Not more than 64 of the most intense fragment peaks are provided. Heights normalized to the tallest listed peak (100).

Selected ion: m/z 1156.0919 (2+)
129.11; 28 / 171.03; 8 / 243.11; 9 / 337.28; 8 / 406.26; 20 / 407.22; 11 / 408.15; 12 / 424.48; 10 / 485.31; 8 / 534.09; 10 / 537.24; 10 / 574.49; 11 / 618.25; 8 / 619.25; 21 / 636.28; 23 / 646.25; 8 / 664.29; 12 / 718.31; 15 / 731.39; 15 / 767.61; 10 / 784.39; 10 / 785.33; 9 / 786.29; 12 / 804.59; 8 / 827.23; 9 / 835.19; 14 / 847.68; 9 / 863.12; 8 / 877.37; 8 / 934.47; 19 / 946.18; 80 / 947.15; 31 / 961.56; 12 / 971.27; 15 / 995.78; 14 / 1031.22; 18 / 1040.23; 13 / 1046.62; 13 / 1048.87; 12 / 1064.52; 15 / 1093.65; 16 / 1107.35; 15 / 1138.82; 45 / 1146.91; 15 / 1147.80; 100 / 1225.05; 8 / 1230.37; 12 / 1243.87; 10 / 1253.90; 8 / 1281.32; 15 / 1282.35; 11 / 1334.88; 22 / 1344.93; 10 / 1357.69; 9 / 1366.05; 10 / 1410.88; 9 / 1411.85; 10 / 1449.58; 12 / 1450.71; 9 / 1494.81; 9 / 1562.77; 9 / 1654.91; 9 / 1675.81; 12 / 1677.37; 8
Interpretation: QGHTLVLLDTEGLGDVEKGDSK
Confidence in the match: strong, 90%
Modifications: none; Calculated monoisotopic mass: 2310.1703 Da; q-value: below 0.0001; Order not fixed by the main ion series: Q1-L5, T10-L13, D15-E17, K18-K22
What each peak is:
129.11; 28 [y(1)-H2O] / 171.03; 8 [?] / 243.11; 9 [?] / 337.28; 8 [?] / 406.26; 20 [y(4) or b(4)-H2O] / 407.22; 11 [?] / 408.15; 12 [?] / 424.48; 10 [?] / 485.31; 8 [?] / 534.09; 10 [y(5)] / 537.24; 10 [b(5)] / 574.49; 11 [?] / 618.25; 8 [b(6)-H2O] / 619.25; 21 [b(6)-NH3] / 636.28; 23 [b(6)] / 646.25; 8 [y(6)-NH3] / 664.29; 12 [?] / 718.31; 15 [?] / 731.39; 15 [b(7)-H2O] / 767.61; 10 [?] / 784.39; 10 [?] / 785.33; 9 [?] / 786.29; 12 [?] / 804.59; 8 [?] / 827.23; 9 [?] / 835.19; 14 [?] / 847.68; 9 [?] / 863.12; 8 [?] / 877.37; 8 [y(8)] / 934.47; 19 [y(9)] / 946.18; 80 [?] / 947.15; 31 [?] / 961.56; 12 [?] / 971.27; 15 [?] / 995.78; 14 [?] / 1031.22; 18 [?] / 1040.23; 13 [?] / 1046.62; 13 [?] / 1048.87; 12 [?] / 1064.52; 15 [?] / 1093.65; 16 [?] / 1107.35; 15 [?] / 1138.82; 45 [?] / 1146.91; 15 [?] / 1147.80; 100 [?] / 1225.05; 8 [?] / 1230.37; 12 [?] / 1243.87; 10 [?] / 1253.90; 8 [?] / 1281.32; 15 [?] / 1282.35; 11 [?] / 1334.88; 22 [y(13)] / 1344.93; 10 [?] / 1357.69; 9 [?] / 1366.05; 10 [?] / 1410.88; 9 [?] / 1411.85; 10 [?] / 1449.58; 12 [y(14)] / 1450.71; 9 [y(14)+i] / 1494.81; 9 [?] / 1562.77; 9 [y(15)] / 1654.91; 9 [?] / 1675.81; 12 [y(16)] / 1677.37; 8 [?]

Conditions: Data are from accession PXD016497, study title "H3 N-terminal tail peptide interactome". Origin (species): Xenopus laevis. Conditions of this sample: material: egg extract; extract: biotinylated H3.3 N-terminal tail peptide pull-down, streptavidin beads. The proteins had been digested by trypsin. Instrument: Orbitrap Fusion, HCD. Fragment masses are of low resolution, good to about 0.5 m/z.